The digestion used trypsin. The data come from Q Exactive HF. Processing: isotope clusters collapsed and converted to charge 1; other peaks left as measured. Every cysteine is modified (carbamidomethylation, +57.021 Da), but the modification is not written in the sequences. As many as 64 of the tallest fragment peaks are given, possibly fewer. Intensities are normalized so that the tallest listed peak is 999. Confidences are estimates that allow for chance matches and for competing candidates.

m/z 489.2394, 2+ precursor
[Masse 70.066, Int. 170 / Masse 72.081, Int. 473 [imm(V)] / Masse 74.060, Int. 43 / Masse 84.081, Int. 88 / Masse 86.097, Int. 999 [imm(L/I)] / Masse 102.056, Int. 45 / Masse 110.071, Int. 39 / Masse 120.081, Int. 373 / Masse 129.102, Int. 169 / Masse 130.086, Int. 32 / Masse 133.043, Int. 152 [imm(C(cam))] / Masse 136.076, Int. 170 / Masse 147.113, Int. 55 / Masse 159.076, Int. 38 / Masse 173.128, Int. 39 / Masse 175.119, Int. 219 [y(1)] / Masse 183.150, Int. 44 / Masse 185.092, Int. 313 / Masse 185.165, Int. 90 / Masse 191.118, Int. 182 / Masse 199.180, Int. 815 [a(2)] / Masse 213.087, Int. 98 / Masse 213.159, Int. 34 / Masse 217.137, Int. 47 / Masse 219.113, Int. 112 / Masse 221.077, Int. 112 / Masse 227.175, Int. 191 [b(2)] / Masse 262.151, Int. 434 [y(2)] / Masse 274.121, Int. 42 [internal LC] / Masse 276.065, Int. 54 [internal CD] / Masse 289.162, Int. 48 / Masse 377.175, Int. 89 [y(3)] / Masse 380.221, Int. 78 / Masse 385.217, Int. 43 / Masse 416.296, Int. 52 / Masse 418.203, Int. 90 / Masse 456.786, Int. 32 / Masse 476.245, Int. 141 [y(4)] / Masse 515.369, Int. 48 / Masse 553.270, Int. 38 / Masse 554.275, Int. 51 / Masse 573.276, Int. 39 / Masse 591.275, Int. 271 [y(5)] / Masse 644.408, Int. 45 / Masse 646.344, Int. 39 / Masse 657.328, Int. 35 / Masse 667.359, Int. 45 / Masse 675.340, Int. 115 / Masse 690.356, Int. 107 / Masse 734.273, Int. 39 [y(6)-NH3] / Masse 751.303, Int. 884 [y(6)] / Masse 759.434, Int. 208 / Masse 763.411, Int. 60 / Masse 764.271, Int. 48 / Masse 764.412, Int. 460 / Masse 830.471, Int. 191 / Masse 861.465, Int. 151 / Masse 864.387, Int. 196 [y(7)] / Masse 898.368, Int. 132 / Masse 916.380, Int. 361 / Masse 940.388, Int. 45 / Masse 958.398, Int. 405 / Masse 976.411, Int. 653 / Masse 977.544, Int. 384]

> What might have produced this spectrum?
* LLCDVDSR | high

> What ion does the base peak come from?
m/z 86.097 is assigned as imm(L/I), that is, the immonium ion of leucine or isoleucine.

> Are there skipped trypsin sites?
Zero missed sites.

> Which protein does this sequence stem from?
non-specific serine/threonine protein kinase (MYH9.10, F4KFD4), residues 382 to 389; it is shared, with other genes numbering 3.

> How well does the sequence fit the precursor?
The error is -0.5 ppm, given a calculated m/z of 489.2397.